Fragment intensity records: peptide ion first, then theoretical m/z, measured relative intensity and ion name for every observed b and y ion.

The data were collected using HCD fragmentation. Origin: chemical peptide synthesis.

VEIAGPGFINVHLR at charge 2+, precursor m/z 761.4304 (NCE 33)
175.119 271 y1
229.118 999 b2
288.203 100 y2
342.202 177 b3
413.239 28 b4
425.262 165 y3
478.277 27 y8^2+
524.330 76 y4
526.804 242 y9^2+
555.314 170 y10^2+
590.833 36 y11^2+
638.373 214 y5
647.375 28 y12^2+
751.457 290 y6
771.404 27 b8
884.488 23 b9
898.526 118 y7
955.547 151 y8
1052.600 644 y9
1109.621 862 y10
1180.659 617 y11
1293.743 149 y12

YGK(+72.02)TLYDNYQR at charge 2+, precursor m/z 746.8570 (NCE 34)
175.119 257 y1
221.092 57 b2
303.178 88 y2
421.208 559 b3
466.241 87 y3
522.256 67 b4
580.284 492 y4
695.311 347 y5
858.374 827 y6
971.458 642 y7
1072.506 999 y8
1272.622 86 y9
1329.643 143 y10

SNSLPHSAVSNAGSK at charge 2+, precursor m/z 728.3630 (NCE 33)
234.145 192 y2
289.114 844 b3
527.767 542 y11^2+
820.416 567 y9
1054.528 999 y11

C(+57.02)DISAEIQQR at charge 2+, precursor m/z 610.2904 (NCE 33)
175.119 96 y1
276.065 737 b2
303.178 58 y2
337.185 9 y5^2+
389.149 164 b3
431.236 112 y3
476.181 18 b4
544.320 164 y4
547.218 9 b5
673.363 200 y5
676.261 10 b6
744.400 310 y6
831.432 999 y7
944.516 319 y8
1059.543 84 y9

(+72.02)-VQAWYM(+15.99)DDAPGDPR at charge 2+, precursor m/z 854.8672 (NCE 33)
172.097 80 b1
175.119 81 y1
272.172 999 y2
300.155 426 b2
371.193 432 b3
541.273 117 y5
557.272 96 b4
612.310 92 y6
720.335 28 b5
727.337 31 y7
842.364 36 y8
1322.536 35 b11

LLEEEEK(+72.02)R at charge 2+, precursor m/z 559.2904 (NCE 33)
175.119 178 y1
227.175 198 b2
356.218 27 b3
375.235 121 y2
502.748 7 y7^2+
504.278 106 y3
633.320 199 y4
762.363 356 y5
891.405 999 y6
1004.490 227 y7

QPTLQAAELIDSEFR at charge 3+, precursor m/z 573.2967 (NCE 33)
175.119 351 y1
226.119 41 b2
322.187 279 y2
327.166 27 b3
440.250 75 b4
451.230 41 y3
538.262 558 y4
568.309 100 b5
639.346 140 b6
653.289 999 y5
710.383 105 b7
746.886 251 y13^2+
766.373 535 y6
839.426 267 b8
879.457 153 y7
952.510 85 b9
1008.500 87 y8